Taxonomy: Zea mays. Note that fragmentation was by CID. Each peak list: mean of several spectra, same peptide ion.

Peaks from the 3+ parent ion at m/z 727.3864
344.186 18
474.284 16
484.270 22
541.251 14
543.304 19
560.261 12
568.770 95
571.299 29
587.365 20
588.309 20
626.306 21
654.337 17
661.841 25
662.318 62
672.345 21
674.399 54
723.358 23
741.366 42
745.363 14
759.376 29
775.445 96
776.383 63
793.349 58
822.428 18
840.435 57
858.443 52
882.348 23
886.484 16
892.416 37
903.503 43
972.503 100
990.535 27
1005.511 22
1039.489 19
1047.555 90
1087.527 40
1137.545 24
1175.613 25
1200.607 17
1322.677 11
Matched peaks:
y4 474.28
y5 587.37
y6 674.40
y7 775.45
y8 903.50
y9 990.54
y10 1047.56
y11 1175.61
y11++ 588.31
y12 1322.68
y12++ 661.84
b6 571.30
b7 672.35
b8 759.38
b9 858.44
b10 1005.51
y8-NH3 886.48
b7-H2O 654.34
b8-H2O 741.37
b9-H2O 840.44
a6 543.30
Peptide: ITGEGLTSVFQGSQTSLDVIK (confidence 99%)
Molecular formula: C95H158N24O34 | Calculated monoisotopic mass: 2179.1372 Da | Bond coverage: 12 of 20